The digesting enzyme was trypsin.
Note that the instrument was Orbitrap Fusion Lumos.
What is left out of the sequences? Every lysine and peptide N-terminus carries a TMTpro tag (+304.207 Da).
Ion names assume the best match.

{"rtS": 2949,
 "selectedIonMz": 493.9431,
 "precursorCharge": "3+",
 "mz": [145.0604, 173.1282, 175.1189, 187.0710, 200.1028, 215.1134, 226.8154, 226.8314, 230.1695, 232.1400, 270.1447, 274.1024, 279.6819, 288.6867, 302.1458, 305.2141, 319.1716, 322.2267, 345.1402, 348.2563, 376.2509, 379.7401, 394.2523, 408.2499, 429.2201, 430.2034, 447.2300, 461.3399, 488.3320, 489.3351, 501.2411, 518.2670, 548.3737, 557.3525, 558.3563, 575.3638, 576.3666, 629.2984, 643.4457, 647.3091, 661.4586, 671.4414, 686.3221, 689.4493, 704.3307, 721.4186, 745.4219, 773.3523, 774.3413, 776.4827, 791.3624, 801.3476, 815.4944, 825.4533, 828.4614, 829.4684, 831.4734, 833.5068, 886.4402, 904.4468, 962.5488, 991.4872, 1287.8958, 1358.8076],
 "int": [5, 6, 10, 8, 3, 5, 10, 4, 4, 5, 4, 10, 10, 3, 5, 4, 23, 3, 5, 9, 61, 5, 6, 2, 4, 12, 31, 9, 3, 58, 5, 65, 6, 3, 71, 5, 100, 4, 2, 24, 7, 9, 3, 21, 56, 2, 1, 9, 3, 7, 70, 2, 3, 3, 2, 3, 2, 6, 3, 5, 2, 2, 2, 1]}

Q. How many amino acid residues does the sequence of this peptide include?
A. 12 residues.

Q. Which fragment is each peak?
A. b3+ (576.3666), b3-H2O+ (558.3563), y8+ (791.3624), y5+ (518.2670), b1+ (376.2509), b2+ (489.3351), y7+ (704.3307), y4+ (447.2300), y6+ (647.3091), y3+ (319.1716), b4+ (689.4493), y4-NH3+ (430.2034), internal SGE (274.1024), y1+ (175.1189), b4-H2O+ (671.4414), y8-H2O+ (773.3523), a1+ (348.2563), a2+ (461.3399), internal GE (187.0710), a4+ (661.4586), b5+ (776.4827), b6+ (833.5068), a3+ (548.3737), internal SG (145.0604), internal SGEA (345.1402), y3-NH3+ (302.1458), y5-NH3+ (501.2411), y2+ (232.1400), y2-NH3+ (215.1134), y9+ (904.4468), y4-H2O+ (429.2201), tag ion (305.2141), y6-H2O+ (629.2984), y7-H2O+ (686.3221), internal AQ (200.1028), y8-NH3+ (774.3413), y9-H2O+ (886.4402), b6-H2O+ (815.4944), y10+ (991.4872), b7+ (962.5488)

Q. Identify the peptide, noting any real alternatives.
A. AISLSGEAQSGR (high, 99%)

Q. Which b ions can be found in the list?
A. b1, b2, b3, b4, b5, b6 and b7.

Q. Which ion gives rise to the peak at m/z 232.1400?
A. Assignment for m/z 232.1400: y2+, i.e. the last 2 residues (GR), charge 1+.

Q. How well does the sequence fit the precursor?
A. A theoretical m/z of 493.9411 puts the error at +4.1 ppm.

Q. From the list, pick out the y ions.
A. y1, y2, y3, y4, y5, y6, y7, y8, y9 and y10.